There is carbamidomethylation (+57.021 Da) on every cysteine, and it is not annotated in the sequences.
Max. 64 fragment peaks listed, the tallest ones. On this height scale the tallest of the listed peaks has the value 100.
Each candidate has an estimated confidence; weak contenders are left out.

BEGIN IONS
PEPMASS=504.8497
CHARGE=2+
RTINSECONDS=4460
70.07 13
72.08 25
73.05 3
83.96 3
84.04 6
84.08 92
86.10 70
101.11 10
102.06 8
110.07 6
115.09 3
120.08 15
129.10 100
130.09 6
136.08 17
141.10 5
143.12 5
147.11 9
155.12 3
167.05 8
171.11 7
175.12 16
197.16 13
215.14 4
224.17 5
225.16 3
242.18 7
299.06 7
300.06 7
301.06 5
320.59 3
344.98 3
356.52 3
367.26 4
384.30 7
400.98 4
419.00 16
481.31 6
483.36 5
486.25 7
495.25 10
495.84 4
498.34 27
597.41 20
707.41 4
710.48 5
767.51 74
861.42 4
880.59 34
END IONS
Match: KLGIVPILR
P(correct): 99%
Mods: none
Theoretical neutral mass: 1007.6855 Da
Matched intensity: 59%
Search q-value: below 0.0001
From protein: Uracil phosphoribosyltransferase (upp, A0ABM5M1W8)
Observed mass: 1007.685 Da
Residues the ladder does not order: P6-L8
Fragment ions: immonium K-17 84.08 | y7 767.51 | immonium L/I 86.10 | y8 880.59 | y4 498.34 | immonium V 72.08 | y5 597.41 | y1 175.12 | immonium P 70.07 | a1 101.11 | b2 242.18 | int(LG) 171.11 | y4-17 481.31 | int(LG-28) 143.12 | b2-18 224.17 | y6 710.48 | prec-18^2 495.84 | b2-17 225.16

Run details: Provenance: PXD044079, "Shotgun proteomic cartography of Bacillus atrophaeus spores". The material is from Bacillus atrophaeus ATCC 9372. The peptides result from digestion with trypsin. MS/MS acquired on Q Exactive HF.